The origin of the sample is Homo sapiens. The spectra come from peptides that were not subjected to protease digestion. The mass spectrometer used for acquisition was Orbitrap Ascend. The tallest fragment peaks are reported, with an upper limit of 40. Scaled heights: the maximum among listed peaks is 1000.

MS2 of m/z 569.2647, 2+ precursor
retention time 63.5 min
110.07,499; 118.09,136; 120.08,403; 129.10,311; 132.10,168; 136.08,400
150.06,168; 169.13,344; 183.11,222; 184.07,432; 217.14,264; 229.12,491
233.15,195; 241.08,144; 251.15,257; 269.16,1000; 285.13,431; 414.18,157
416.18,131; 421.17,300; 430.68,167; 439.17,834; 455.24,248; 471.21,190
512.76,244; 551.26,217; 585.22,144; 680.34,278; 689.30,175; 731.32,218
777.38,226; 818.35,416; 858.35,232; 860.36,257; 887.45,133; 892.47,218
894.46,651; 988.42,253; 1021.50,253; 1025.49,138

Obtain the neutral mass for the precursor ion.
Neutral mass: 1136.515 Da; formula: (m/z − 1.00728) × 2.

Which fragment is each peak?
{"110.07": "imm(H)", "120.08": "imm(F)", "132.10": "y1", "233.15": "y2", "285.13": "b2", "414.18": "b3", "689.30": "b5", "818.35": "b6", "988.42": "b8-18"}

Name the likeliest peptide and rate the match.
1. FHEFQESTI	very strong

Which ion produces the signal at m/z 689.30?
That's b5 at m/z 689.30, in other words the first 5 residues (FHEFQ), charge 1+.

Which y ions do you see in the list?
y1 and y2.

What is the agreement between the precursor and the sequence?
The theoretical m/z is 569.2642, which gives an error of +0.9 ppm.